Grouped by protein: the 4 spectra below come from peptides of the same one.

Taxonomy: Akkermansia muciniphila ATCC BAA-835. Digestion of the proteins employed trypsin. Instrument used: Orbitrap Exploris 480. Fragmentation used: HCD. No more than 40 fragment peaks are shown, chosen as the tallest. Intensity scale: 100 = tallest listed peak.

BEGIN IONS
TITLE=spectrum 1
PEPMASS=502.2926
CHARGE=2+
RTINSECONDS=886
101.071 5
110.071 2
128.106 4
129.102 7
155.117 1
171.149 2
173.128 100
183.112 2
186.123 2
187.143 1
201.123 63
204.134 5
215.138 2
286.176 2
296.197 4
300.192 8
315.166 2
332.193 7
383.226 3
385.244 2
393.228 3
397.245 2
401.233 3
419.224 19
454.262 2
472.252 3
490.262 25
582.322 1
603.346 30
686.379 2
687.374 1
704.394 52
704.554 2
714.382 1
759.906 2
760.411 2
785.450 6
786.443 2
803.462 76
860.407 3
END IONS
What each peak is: 204.134 [y2], 332.193 [y3], 419.224 [y4], 490.262 [y5], 603.346 [y6], 704.394 [y7], 803.462 [y8], 201.123 [b2], 300.192 [b3], 129.102 [y1-H2O], 186.123 [y2-H2O], 315.166 [y3-NH3], 472.252 [y5-H2O], 686.379 [y7-H2O], 785.450 [y8-H2O], 786.443 [y8-NH3], 393.228 [y8-H2O++], 183.112 [b2-H2O], 383.226 [b4-H2O], 173.128 [a2], 187.143 [internal TL-CO], 215.138 [internal TL], 286.176 [internal TLA], 385.244 [internal VTLA], 101.071 [Q immonium]
ID: TVVTLASQGK (almost certain)

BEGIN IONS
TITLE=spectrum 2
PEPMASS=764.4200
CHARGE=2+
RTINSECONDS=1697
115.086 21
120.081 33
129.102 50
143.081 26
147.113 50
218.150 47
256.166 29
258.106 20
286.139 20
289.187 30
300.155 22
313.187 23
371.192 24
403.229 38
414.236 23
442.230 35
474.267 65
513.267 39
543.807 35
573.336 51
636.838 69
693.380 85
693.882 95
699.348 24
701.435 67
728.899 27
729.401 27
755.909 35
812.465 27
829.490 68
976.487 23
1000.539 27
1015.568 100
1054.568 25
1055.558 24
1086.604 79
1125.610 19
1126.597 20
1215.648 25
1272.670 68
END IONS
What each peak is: 147.113 [y1], 218.150 [y2], 289.187 [y3], 403.229 [y4], 474.267 [y5], 573.336 [y6], 701.435 [y7], 829.490 [y8], 1015.568 [y9], 1086.604 [y10], 543.807 [y10++], 1215.648 [y11], 1272.670 [y12], 636.838 [y12++], 693.380 [y13++], 728.899 [y14++], 143.081 [b2], 256.166 [b3], 313.187 [b4], 442.230 [b5], 513.267 [b6], 699.348 [b7], 1054.568 [b10], 1125.610 [b11], 129.102 [y1-H2O], 812.465 [y8-NH3], 115.086 [a2], 414.236 [a5], 755.909 [parent-NH3++], 258.106 [internal GEA], 300.155 [internal LGE], 371.192 [internal ALGE], 693.882 [y13++ isotope], 729.401 [y14++ isotope]
ID: AALGEAWQKVANAAK (almost certain)

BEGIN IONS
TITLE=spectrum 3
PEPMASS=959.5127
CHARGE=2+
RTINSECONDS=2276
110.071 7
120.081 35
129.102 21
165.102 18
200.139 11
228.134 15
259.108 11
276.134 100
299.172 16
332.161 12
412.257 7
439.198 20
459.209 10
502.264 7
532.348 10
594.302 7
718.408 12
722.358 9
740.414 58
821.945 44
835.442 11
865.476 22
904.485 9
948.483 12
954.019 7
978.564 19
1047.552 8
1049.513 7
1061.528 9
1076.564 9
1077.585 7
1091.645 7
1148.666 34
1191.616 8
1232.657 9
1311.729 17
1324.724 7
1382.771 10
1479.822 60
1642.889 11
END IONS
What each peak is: 532.348 [y5], 718.408 [y7], 865.476 [y8], 978.564 [y9], 1091.645 [y10], 1148.666 [y11], 1311.729 [y12], 1382.771 [y13], 1479.822 [y14], 740.414 [y14++], 1642.889 [y15], 821.945 [y15++], 276.134 [b2], 439.198 [b3], 129.102 [y1-H2O], 259.108 [b2-NH3], 200.139 [internal KA], 332.161 [internal YPA], 502.264 [internal PAYGL], 120.081 [F immonium]
ID: FQYPAYGLLFADKASVK (almost certain)
Another precursor seems to contribute: NLAIIAHVDHGKTTLVDQLLQAGGAYR, charge 3, m/z 958.86; its peaks: 228.134 [b2], 299.172 [b3], 412.257 [b4], 594.302 [y6], 722.358 [y7], 835.442 [y8], 1191.616 [y11]

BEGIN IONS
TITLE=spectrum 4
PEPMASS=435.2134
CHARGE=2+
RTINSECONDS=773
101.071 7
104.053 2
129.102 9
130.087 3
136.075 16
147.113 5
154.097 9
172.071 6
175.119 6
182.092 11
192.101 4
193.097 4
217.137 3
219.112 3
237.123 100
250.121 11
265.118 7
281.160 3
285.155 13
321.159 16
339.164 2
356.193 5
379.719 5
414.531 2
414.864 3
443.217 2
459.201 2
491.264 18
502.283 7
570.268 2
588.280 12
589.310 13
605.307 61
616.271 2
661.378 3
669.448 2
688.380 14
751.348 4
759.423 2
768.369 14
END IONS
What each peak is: 147.113 [y1], 250.121 [y2], 321.159 [y3], 491.264 [y5], 605.307 [y6], 768.369 [y7], 265.118 [b2], 129.102 [y1-H2O], 130.087 [y1-NH3], 588.280 [y6-NH3], 751.348 [y7-NH3], 237.123 [a2], 172.071 [internal NG], 285.155 [internal NGL], 356.193 [internal NGLA], 136.075 [Y immonium]
ID: TYNGLACK (almost certain)

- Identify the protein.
  Uncharacterized protein (Amuc_0513, B2UNY1).

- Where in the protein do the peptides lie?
  TYNGLACK (256-263), FQYPAYGLLFADKASVK (355-371), AALGEAWQKVANAAK (581-595), TVVTLASQGK (596-605).

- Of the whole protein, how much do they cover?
  The protein has 733 residues and they cover 50 of them (7%).